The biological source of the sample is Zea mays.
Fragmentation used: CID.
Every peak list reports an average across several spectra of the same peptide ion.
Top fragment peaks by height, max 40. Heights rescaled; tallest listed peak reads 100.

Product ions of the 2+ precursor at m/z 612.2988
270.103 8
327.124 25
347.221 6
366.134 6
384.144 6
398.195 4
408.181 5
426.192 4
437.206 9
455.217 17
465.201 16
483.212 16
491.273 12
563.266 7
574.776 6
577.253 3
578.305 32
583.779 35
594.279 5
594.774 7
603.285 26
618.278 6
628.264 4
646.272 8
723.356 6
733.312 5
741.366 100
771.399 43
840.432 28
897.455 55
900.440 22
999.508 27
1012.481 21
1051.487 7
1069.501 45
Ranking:
* GPGDGVYSGSTVK [very high]
Elemental formula: C52H82N14O20 | Theoretical neutral mass: 1222.5830 Da | Explained intensity: 79% | Bond coverage: 9 of 12 | Order not shown by the fragments: G9-S10, T11-K13
Annotated peaks:
270.103 8 internal-PGD
327.124 25 b4
347.221 6 y3
366.134 6 b5-H2O
384.144 6 b5
398.195 4 n/a
408.181 5 n/a
426.192 4 internal-PGDGV
437.206 9 n/a
455.217 17 a6
465.201 16 b6-H2O
483.212 16 b6
491.273 12 y5
563.266 7 n/a
574.776 6 y12-H2O++
577.253 3 n/a
578.305 32 y6
583.779 35 y12++
594.279 5 n/a
594.774 7 n/a
603.285 26 precursor-H2O++
618.278 6 a7
628.264 4 b7-H2O
646.272 8 b7
723.356 6 y7-H2O
733.312 5 b8
741.366 100 y7
771.399 43 n/a
840.432 28 y8
897.455 55 y9
900.440 22 n/a
999.508 27 n/a
1012.481 21 y10
1051.487 7 y11-H2O
1069.501 45 y11